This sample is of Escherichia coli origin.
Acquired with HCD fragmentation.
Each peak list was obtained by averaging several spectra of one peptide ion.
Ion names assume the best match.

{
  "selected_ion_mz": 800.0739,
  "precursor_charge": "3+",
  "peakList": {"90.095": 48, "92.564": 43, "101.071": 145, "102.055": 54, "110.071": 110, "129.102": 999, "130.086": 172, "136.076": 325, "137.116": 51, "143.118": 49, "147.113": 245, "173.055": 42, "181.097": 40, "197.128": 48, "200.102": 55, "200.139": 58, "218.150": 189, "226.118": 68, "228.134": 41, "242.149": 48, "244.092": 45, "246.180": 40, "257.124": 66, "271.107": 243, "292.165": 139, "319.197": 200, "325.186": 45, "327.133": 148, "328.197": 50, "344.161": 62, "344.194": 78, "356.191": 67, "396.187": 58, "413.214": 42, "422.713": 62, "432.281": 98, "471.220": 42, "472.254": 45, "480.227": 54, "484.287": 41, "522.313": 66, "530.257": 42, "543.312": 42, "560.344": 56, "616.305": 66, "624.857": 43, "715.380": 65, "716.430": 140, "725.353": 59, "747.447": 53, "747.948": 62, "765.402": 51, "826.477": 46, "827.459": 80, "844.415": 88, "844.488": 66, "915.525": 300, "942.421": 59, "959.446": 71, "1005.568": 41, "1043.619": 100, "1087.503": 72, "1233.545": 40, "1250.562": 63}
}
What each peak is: 129.102 -> y1-H2O, 136.076 -> immonium Y, 915.525 -> y9, 147.113 -> y1, 319.197 -> y3, 218.150 -> y2, 130.086 -> y1-NH3, 101.071 -> immonium Q, 716.430 -> y7, 1043.619 -> y10, 432.281 -> y4, 844.415 -> b8-CH4SO, 827.459 -> y8-NH3, 356.191 -> internal AQGV, 616.305 -> b6-CH4SO, 522.313 -> y10++, 257.124 -> internal AQG, 844.488 -> y8, 715.380 -> b7-CH4SO, 344.161 -> b3-CH4SO, 200.139 -> y2-H2O, 560.344 -> y5, 102.055 -> immonium E, 328.197 -> internal KAQ, 826.477 -> y8-H2O, 472.254 -> b4-CH4SO, 624.857 -> y11++, 543.312 -> y5-NH3, 413.214 -> internal QGVQ, 181.097 -> b2-CH4SO
Proposed peptide: M(ox)PYKGSVENGAY(ac)KAQGVQLTAK - 0.90
PTMs: oxidation on M1 and acetylation on Y12
Formula: C105H168N28O34S
Share of listed intensity explained: 64%
Backbone bonds with an ion: 10 of 21
From protein: Outer membrane protein A (ompA, P0A910)
Position in protein: 82-103
Organism: Escherichia coli
Order taken from the database: M1-A11, G16-V17